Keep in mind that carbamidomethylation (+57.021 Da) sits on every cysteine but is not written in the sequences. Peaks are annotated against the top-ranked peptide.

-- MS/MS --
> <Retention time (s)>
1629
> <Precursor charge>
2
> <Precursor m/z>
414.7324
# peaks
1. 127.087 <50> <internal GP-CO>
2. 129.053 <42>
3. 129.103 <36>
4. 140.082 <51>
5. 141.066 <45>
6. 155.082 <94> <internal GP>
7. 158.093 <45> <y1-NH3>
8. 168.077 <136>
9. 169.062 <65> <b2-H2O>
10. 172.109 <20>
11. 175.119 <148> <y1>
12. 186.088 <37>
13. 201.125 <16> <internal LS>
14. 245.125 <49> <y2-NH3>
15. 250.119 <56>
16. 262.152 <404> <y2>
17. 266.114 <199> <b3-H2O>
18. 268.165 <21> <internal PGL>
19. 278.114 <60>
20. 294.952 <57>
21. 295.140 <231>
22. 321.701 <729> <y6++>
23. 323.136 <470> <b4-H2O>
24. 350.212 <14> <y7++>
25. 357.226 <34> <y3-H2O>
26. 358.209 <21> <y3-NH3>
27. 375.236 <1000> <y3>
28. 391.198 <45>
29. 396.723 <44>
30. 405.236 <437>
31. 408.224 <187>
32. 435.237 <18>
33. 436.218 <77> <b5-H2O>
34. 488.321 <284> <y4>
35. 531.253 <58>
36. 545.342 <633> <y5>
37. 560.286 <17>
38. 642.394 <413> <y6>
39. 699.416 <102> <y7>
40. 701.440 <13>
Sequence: Q[+0.9840]GPGLLSR
Match confidence: fairly confident
Could also be: QGPGLLSR picked at isotope +1 [doubtful]
Modifications: deamidation on Q1; Molecular formula: C35H61N11O12; Calculated monoisotopic mass: 827.4501 Da; Mass error: +0.2 ppm; Intensity explained: 75%; Backbone bonds with an ion: 7 of 7; Protein: Sorting nexin-7 (SNX7, Q9UNH6); Observed mass: 827.450 Da; Stretches of unproven order: none

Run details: This one is from Homo sapiens. Peptides were generated by digestion with trypsin. Which fragmentation method? HCD.